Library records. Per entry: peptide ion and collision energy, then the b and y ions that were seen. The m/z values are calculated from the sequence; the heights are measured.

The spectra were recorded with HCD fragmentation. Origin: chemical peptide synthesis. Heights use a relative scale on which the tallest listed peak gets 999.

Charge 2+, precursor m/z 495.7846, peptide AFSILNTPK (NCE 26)
147.113 10 y1
219.113 260 b2
244.166 60 y2
306.145 90 b3
345.213 30 y3
386.732 20 y7²⁺
419.229 10 b4
459.256 90 y4
460.266 60 y8²⁺
572.340 360 y5
685.424 170 y6
772.456 999 y7
919.525 20 y8

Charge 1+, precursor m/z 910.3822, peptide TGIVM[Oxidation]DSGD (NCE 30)
159.076 60 b2
272.160 999 b3
278.098 140 y3
371.229 400 b4
393.125 160 y4
518.264 260 b5
540.161 649 y5
633.291 190 b6
639.229 360 y6
720.323 80 b7

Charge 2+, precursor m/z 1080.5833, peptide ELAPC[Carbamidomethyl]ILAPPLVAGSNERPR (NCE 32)
175.119 154 y1
243.134 154 b2
272.172 230 y2
428.273 154 y3
571.254 77 b5
646.857 538 y12²⁺
682.376 154 y13²⁺
684.339 154 b6
924.001 692 y17²⁺
959.520 154 y18²⁺
1016.062 230 y19²⁺
1195.654 77 y11
1292.707 999 y12
1363.744 230 y13
1476.828 154 y14

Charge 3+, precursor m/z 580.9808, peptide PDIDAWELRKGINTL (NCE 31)
132.102 217 y1
213.087 717 b2
233.150 239 y2
326.171 109 b3
347.193 43 y3
441.198 152 b4
457.793 109 y8²⁺
512.235 87 b5
548.775 22 b9²⁺
615.354 65 y10²⁺
641.333 43 b11²⁺
645.393 43 y6
650.872 304 y11²⁺
697.875 109 b12²⁺
708.386 478 y12²⁺
754.896 109 b13²⁺
764.928 608 y13²⁺
801.494 43 y7
805.420 65 b14²⁺
822.441 999 y14²⁺
827.357 43 b7
914.578 65 y8
1043.621 87 y9
1229.700 43 y10
1415.764 22 y12

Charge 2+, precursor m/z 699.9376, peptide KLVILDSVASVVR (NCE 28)
175.119 366 y1
242.186 266 b2
341.255 466 b3
454.339 433 b4
460.288 100 y4
531.325 166 y5
567.423 300 b5
630.393 67 y6
682.450 166 b6
717.425 400 y7
832.452 733 y8
945.536 999 y9
1058.620 833 y10
1157.689 633 y11
1270.773 233 y12

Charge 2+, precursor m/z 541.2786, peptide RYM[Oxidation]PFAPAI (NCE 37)
132.102 250 y1
203.139 200 y2
282.634 20 b4²⁺
300.192 639 y3
320.172 50 b2
356.168 90 b5²⁺
371.229 40 y4
391.686 40 b6²⁺
440.213 10 b7²⁺
467.207 789 b3
564.260 20 b4
711.328 290 b5
782.365 999 b6
950.455 70 b8

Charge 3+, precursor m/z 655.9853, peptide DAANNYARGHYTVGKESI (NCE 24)
187.071 999 b2
219.134 666 y2
535.742 999 b10²⁺
617.273 999 b11²⁺
659.349 333 y12²⁺
667.797 333 b12²⁺
733.409 666 y7
797.902 666 y14²⁺
854.924 999 y15²⁺
874.411 333 b16²⁺
890.442 666 y16²⁺
896.472 333 y8

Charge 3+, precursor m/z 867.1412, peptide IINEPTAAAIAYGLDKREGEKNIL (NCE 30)
227.175 300 b2
341.218 280 b3
470.261 110 b4
487.324 30 y4
543.817 30 y9²⁺
673.388 20 y6
686.383 10 y12²⁺
767.915 20 y13²⁺
802.430 10 y7
803.433 50 y14²⁺
859.975 60 y15²⁺
895.494 100 y16²⁺
931.013 100 y17²⁺
958.532 40 y8
966.531 100 y18²⁺
1017.055 100 y19²⁺
1065.594 999 b11
1086.627 130 y9
1121.097 60 b21²⁺
1130.103 110 y21²⁺
1178.119 20 b22²⁺
1187.124 480 y22²⁺
1201.654 30 y10
1243.666 30 y23²⁺
1314.738 10 y11
1371.759 80 y12
1534.822 60 y13
1605.859 60 y14
1718.944 10 y15

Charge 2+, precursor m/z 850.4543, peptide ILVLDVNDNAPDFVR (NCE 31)
175.119 300 y1
227.175 999 b2
326.244 400 b3
421.256 230 y3
554.355 90 b5
633.336 519 y5
687.836 50 y12²⁺
704.373 230 y6
818.416 400 y7
933.442 200 y8
1047.485 739 y9
1067.573 60 b10
1146.554 430 y10
1261.581 729 y11
1374.665 519 y12
1473.733 230 y13
1586.817 60 y14

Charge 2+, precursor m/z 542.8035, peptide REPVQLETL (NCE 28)
132.102 150 y1
233.150 569 y2
241.640 10 b4²⁺
286.151 70 b2
305.669 190 b5²⁺
362.211 160 b6²⁺
426.732 110 b7²⁺
475.276 10 y4
477.256 180 b8²⁺
482.272 210 b4
603.335 10 y5
610.331 679 b5
723.415 500 b6
852.457 999 b7
953.505 200 b8